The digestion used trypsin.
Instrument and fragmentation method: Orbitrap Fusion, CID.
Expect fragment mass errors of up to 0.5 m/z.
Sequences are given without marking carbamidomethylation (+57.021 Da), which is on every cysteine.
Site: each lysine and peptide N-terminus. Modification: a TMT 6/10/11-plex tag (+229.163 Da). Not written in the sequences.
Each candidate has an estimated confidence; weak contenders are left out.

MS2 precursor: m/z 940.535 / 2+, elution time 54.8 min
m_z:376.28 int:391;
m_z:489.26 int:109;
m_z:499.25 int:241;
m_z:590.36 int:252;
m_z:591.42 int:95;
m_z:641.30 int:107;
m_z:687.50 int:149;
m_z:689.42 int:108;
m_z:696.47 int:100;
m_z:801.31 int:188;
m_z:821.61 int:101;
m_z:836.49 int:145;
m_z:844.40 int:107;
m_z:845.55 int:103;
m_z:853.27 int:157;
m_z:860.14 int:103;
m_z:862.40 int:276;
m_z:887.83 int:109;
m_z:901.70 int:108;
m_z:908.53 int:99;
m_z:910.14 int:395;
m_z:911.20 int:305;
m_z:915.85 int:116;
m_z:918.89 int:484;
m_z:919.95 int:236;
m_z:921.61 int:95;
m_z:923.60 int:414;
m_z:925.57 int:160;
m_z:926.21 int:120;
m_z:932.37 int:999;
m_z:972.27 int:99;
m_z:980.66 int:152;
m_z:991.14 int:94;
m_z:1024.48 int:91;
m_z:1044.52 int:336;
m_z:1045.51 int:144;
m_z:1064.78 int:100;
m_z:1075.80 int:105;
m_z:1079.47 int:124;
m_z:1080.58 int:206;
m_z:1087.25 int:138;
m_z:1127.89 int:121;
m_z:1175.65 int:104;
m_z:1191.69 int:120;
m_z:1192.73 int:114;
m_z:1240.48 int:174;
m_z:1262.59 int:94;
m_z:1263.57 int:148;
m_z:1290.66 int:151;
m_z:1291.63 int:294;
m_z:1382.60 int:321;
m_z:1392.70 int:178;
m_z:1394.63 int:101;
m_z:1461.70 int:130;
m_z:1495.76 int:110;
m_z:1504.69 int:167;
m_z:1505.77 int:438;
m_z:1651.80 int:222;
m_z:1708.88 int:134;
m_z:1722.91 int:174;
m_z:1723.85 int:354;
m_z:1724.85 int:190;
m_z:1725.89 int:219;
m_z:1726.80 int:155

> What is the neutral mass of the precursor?
M = (m/z − 1.00728) × 2 = 1879.055 Da.

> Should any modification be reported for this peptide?
No, nothing to report.

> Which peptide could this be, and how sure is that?
RTNAENEFVTIK (secure)

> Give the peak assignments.
  376.28 y1 +K
  489.26 y2 +I
  590.36 y3 +T
  689.42 y4 +V
  836.49 y5 +F
  1079.47 y7 +NE
  801.31 b5
  1044.52 b7 +NE
  1290.66 b9 +FV
  696.47 b10^2+ +T
  1504.69 b11 +I
  1191.69 b8 or y8-NH3
  1262.59 a9 or y9-NH3
  932.37 precursor-NH3^2+
  591.42 y3 13C
  1045.51 b7 13C

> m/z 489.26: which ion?
m/z 489.26 is identified as y2, representing the last 2 residues (IK), charge 1+.

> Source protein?
Keratin, type II cytoskeletal 1 (KRT1, P04264), residues 277 to 288.